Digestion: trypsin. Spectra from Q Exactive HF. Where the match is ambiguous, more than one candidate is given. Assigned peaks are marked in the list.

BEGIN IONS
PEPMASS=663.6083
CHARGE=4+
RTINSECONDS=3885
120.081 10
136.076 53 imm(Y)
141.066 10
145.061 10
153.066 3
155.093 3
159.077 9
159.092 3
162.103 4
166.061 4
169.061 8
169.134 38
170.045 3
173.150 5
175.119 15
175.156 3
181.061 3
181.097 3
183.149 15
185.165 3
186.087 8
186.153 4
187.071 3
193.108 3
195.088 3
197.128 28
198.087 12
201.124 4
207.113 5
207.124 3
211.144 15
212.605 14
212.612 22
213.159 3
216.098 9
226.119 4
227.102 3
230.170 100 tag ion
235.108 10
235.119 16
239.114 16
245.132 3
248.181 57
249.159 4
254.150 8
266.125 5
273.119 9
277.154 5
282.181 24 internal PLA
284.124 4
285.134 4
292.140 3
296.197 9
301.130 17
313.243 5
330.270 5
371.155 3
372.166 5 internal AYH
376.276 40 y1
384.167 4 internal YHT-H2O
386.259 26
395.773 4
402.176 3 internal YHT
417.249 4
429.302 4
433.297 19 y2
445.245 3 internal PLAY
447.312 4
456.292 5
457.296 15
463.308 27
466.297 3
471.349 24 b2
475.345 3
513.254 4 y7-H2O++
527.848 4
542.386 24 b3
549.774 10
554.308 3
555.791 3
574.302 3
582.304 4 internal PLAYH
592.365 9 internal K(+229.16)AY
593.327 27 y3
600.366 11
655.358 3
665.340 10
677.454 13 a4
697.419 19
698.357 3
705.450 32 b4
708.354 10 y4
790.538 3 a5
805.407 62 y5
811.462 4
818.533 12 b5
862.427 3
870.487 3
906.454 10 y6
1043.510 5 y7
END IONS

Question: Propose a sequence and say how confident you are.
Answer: LK(+229.16)AYLMSQPLAYHTPDC(+57.02)GK(+229.16)
Confidence in the match: near certain, 99%